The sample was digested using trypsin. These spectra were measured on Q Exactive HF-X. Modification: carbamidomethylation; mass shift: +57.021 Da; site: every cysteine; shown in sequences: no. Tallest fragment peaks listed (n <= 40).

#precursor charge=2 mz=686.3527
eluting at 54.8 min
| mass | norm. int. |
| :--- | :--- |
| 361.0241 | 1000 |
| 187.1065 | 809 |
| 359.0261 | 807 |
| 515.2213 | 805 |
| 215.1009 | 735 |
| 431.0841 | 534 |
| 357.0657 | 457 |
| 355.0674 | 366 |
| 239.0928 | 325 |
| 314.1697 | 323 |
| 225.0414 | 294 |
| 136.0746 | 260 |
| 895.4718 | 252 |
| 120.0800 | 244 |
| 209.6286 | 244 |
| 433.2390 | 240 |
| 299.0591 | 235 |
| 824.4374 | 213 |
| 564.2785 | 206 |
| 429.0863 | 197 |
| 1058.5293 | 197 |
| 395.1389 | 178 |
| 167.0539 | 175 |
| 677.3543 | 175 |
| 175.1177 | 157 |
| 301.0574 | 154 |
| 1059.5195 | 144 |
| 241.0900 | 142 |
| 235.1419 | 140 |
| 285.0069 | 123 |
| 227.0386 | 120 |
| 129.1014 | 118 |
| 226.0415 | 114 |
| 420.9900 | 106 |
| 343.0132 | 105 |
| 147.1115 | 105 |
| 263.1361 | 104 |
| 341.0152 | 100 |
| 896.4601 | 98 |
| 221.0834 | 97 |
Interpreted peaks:
mz,ion
147.1115,y1
433.2390,y4
564.2785,y5
677.3543,y6
824.4374,y7
895.4718,y8
1058.5293,y9
215.1009,b2
314.1697,b3
129.1014,y1-H2O
187.1065,a2
120.0800,imm. F
136.0746,imm. Y
Matches:
* DVVYAFLMNTAK (confident, 99%)
Modifications: none; Molecular formula: C63H98N14O18S; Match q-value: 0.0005; Order taken from the database: D1-V2, N9-A11